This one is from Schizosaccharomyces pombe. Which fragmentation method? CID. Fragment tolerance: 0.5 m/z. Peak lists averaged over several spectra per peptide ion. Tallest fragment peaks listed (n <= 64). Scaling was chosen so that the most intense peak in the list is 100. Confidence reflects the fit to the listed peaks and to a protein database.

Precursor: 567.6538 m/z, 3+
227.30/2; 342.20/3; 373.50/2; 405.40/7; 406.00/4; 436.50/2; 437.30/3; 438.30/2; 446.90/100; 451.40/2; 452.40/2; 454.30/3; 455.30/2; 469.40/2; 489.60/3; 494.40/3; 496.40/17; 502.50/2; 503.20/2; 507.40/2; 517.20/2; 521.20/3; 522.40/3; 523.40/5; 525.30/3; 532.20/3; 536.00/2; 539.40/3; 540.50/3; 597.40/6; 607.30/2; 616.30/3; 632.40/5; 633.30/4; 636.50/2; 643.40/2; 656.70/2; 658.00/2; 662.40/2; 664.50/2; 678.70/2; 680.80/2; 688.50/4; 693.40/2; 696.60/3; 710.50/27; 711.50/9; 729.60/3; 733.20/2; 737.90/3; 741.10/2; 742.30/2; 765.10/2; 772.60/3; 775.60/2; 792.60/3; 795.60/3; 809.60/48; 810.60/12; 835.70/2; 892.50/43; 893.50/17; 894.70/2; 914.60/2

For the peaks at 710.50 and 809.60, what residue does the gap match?
It works out to 99.10, which fits valine (V) (residue mass 99.07).

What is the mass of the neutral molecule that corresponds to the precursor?
The value is 1699.940 Da, the product of (m/z − 1.00728) and 3.

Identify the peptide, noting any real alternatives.
LIEQLLVPYDEQIK
Reliability: 99%

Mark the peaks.
b7^2+ 405.40 | y7^2+ 446.90 | y8^2+ 496.40 | b5 597.40 | y5 632.40 | b6 710.50 | b6 isotope 711.50 | b7 809.60 | b7 isotope 810.60 | y7 892.50 | y7 isotope 893.50

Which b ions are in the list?
b5, b6 and b7.

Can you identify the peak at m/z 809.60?
The identity of the m/z 809.60 peak is b7: the first 7 residues (LIEQLLV), charge 1+.